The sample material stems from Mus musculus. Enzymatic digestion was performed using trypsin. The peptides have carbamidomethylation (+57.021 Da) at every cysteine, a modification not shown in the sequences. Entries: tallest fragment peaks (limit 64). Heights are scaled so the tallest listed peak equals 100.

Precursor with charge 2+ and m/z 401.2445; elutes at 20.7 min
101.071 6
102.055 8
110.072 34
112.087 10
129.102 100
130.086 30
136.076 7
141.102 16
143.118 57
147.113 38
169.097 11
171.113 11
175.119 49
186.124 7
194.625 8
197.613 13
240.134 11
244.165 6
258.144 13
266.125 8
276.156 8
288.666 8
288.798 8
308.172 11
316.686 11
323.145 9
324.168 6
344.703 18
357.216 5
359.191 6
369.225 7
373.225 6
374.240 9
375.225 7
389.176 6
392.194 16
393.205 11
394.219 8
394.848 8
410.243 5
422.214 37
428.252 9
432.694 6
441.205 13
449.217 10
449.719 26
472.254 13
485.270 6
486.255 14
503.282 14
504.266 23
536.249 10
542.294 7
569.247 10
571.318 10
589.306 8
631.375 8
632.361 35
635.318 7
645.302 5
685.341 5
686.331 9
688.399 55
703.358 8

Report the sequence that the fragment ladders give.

The precursor's neutral mass is 800.474 Da, given m/z 401.2445 and charge 2+.

y ladder from the C-terminus, baseline water + proton = 19.018:
y1 147.113: +128.095 = K
y? 374.240: +227.127 = a mass that would fit A + R, or L/I + N, or Q + V
y? 503.282: +129.042 = E
y? 631.375: +128.093 = K
y? 688.399: +57.024 = G
How far from the last y ion to MH+? 113.08 = L/I

The b series is read from the N-terminus and starts from a proton (1.007):
b2 171.113: +170.106 = a mass that would fit A + V, or G + L/I
b4 428.252: +257.139 = a mass that would fit E + K, or R + T
b5 485.270: +57.018 = G
b6 542.294: +57.024 = G
From the final b ion to the whole peptide (MH+ minus water): 241.18 = a mass that would fit K + L/I

The complement of y 147.113 lies 113.08 from b 542.294: L/I

IGKEGGLK, calculated mass 800.476 Da, is the peptide that was matched. The masses do not tell L from I, so that choice is not read from the ladders.

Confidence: very high
Annotation: 147.113 (y1), 374.240 (y4), 503.282 (y5), 631.375 (y6), 688.399 (y7), 344.703 (y7^2), 171.113 (b2), 428.252 (b4), 485.270 (b5), 542.294 (b6), 129.102 (y1-H2O), 130.086 (y1-NH3), 357.216 (y4-NH3), 486.255 (y5-NH3), 410.243 (b4-H2O), 143.118 (a2), 102.055 (imm. E)